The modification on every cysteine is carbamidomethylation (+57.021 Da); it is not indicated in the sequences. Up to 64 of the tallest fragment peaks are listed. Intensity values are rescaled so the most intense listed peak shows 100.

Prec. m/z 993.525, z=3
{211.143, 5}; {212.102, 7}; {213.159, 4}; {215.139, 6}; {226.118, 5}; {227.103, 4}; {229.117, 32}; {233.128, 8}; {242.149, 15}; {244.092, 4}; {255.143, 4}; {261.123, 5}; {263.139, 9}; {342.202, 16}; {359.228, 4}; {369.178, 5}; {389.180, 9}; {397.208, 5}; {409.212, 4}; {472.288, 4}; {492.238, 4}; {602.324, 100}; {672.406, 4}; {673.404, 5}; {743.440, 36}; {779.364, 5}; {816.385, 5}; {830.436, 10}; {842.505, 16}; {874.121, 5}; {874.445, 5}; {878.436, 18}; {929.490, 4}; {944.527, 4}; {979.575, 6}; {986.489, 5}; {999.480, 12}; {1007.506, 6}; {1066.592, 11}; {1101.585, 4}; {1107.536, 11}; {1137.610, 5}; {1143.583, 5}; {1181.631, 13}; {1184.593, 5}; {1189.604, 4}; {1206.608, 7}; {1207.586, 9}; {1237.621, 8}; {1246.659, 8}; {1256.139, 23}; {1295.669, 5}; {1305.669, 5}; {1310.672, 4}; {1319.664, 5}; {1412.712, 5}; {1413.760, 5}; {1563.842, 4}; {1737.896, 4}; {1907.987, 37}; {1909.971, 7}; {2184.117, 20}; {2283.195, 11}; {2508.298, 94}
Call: DLLQPEVAVALLEAQAGTGHIIDPATSAR plus a sodium ion in place of a proton (+21.982 Da), site not determined
Confidence: possible
Peak identities: 229.12 is b(2)+, 242.15 is internal-AVA, 342.20 is b(3)+, 397.21 is internal-PEVA, 602.32 is y(6)+, 830.44 is y(8)+, 1007.51 is y(20)++, 1137.61 is y(11)+, 1206.61 is y(24)++, 1295.67 is y(13)+, 1310.67 is y(26)-NH3++, 1413.76 is b(13)+, 2184.12 is y(22)+, 2283.20 is y(23)+

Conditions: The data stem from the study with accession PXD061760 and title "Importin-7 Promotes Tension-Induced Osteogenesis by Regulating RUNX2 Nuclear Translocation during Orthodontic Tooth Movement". Source species: Rattus norvegicus. Experimental condition: material: bone marrow mesenchymal stem cells (lysate); pull-down: IgG control; extract: immunoprecipitate. The proteins were cleaved with trypsin. The peptides were measured on Q Exactive. Peaks come from MaxQuant's processed lists, in which most multiply charged fragments are given as 1+.